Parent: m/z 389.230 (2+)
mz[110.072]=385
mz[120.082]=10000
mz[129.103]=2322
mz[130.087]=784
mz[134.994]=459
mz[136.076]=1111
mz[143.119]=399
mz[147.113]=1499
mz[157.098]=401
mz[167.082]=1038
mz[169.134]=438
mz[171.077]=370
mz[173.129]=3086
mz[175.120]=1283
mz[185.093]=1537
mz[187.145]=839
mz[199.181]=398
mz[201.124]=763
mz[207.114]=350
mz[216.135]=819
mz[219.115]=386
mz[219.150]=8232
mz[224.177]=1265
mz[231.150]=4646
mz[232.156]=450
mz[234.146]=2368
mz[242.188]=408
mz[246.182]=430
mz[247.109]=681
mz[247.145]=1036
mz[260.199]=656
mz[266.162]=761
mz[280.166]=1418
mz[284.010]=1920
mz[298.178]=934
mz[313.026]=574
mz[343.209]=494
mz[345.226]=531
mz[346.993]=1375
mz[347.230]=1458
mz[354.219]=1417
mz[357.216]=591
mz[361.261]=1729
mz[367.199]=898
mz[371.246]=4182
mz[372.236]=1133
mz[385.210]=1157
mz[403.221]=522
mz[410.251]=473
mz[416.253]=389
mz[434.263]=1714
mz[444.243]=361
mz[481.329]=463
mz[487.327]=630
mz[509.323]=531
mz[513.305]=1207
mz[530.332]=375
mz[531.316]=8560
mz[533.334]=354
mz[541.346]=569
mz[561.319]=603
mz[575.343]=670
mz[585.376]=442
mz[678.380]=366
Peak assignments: 120.082: imm(F); 129.103: y1-H2O; 130.087: y1-NH3; 147.113: y1; 157.098: PS-CO internal; 167.082: PS-H2O internal; 173.129: SI-CO internal; 185.093: PS internal; 201.124: SI internal; 216.135: y2-H2O; 219.150: a2; 234.146: y2; 247.145: b2; 266.162: y5^2; 280.166: PSI-H2O internal; 298.178: PSI internal; 347.230: y3; 385.210: PSIS internal; 416.253: y4-H2O; 434.263: y4; 513.305: y5-H2O; 531.316: y5; 678.380: y6
Top candidate: VFPSISK
Probability correct: 0.99
Mods: none
Chemical formula: C37H60N8O10
Theoretical neutral mass: 776.4432 Da
Protein match: Zinc finger protein 770 (ZNF770, Q6IQ21)
Position in protein: 483-489
Species: Homo sapiens
Neutral mass: 776.445 Da

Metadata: The origin of the sample is Homo sapiens. Enzyme used for proteolysis: trypsin. Spectra were acquired by HCD fragmentation.